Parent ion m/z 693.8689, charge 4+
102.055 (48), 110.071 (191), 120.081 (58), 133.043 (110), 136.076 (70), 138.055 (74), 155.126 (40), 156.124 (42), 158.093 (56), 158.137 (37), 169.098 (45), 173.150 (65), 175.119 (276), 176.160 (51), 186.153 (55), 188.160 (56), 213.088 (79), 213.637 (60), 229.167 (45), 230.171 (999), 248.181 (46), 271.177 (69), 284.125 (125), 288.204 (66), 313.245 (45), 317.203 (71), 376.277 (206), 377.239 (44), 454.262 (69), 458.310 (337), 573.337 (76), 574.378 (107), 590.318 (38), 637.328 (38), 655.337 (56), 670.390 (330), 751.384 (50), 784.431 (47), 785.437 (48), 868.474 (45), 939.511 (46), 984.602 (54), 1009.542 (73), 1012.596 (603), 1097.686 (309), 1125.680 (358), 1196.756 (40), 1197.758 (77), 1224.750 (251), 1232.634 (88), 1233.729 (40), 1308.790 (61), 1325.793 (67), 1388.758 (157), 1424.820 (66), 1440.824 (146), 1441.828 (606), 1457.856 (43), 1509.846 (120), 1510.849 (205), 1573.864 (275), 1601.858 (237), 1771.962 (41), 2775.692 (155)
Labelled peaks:
imm H	110.071
imm C(cam)	133.043
y1-NH3+	158.093
y1+	175.119
cleaved tag	230.171
y2-NH3+	271.177
int(PDA)	284.125
y2+	288.204
b1+	317.203
b2+	454.262
y4+	458.310
y5+	573.337
b4-H2O+	637.328
b4+	655.337
y6+	670.390
y7+	784.431
y7+ isotope	785.437
a5+	984.602
y10-CH4SO+	1009.542
b5+	1012.596
a6+	1097.686
b6+	1125.680
a7+	1196.756
b7+	1224.750
b8+	1325.793
b9+	1440.824
Interpretation: (tmt)-SHSNK(tmt)LVTDC(cam)VAAM(ox)NPDAVLR - 99%
Mods: a TMT 6/10/11-plex tag on the N-terminus, a TMT 6/10/11-plex tag on K5, carbamidomethylation on C10 and oxidation on M14
Calculated mass: 2771.4464 Da
Precursor error: +0.0 ppm
Share of listed intensity explained: 57%
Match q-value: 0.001
Precursor neutral mass: 2771.446 Da

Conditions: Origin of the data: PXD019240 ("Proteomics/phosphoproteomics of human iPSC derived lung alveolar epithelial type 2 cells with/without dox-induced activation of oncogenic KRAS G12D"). Derived from Homo sapiens. Recorded for this sample: strain: iPSC line with NKX2-1 GFP and SFTPC tdTomato reporters; material: iPSC-derived alveolar epithelial type 2 cells; genotype: doxycycline-inducible KRAS G12D in AAVS1; extract: whole proteome; tmt mix: doxycycline vs vehicle. Digest: trypsin. Run on Q Exactive HF-X. Note that fragments of known charge are reported as if singly charged.